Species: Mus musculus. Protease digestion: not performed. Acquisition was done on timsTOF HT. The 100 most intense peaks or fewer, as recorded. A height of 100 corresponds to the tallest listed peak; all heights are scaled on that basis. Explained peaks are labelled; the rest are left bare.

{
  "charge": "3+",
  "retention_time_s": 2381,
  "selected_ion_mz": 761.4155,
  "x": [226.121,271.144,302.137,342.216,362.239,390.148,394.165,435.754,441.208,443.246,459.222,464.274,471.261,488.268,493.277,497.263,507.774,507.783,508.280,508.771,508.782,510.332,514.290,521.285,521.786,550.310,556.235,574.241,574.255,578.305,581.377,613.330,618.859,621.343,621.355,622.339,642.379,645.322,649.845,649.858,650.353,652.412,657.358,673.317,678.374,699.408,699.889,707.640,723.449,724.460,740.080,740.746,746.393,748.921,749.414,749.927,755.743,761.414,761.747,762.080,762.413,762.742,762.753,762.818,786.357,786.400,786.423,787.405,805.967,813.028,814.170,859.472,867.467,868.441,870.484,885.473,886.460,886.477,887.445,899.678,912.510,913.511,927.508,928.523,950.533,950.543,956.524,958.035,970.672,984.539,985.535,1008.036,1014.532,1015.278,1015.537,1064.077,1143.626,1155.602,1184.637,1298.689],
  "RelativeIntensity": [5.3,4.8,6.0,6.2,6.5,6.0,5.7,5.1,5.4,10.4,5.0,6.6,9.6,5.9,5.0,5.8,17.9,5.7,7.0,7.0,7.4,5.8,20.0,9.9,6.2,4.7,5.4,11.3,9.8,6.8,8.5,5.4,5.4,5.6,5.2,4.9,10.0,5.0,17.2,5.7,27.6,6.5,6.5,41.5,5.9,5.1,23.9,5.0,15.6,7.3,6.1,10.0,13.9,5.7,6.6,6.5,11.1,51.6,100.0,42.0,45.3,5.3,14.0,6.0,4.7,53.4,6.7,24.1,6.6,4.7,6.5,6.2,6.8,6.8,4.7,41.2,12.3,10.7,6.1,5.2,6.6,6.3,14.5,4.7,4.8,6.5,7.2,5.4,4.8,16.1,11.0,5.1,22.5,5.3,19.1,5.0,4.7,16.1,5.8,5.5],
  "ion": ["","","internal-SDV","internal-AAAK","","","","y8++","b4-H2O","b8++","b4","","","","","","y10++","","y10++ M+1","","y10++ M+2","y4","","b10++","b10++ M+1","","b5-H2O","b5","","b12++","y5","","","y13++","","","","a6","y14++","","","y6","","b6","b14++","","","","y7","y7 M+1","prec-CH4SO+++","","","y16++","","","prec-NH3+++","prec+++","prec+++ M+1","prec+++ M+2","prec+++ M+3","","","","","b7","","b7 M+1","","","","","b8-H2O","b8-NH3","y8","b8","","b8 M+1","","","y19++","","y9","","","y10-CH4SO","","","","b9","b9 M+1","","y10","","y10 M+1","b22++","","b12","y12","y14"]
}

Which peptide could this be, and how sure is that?
(+42.01)-SNKSDVIVVGGGISGM(+15.99)AAAKLLH (high)

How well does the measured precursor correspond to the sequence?
m/z (calc) = 761.4106; error = +6.4 ppm.

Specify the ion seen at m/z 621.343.
That's y13++ at m/z 621.343, in other words the last 13 residues (GGISGMAAAKLLH), charge 2+.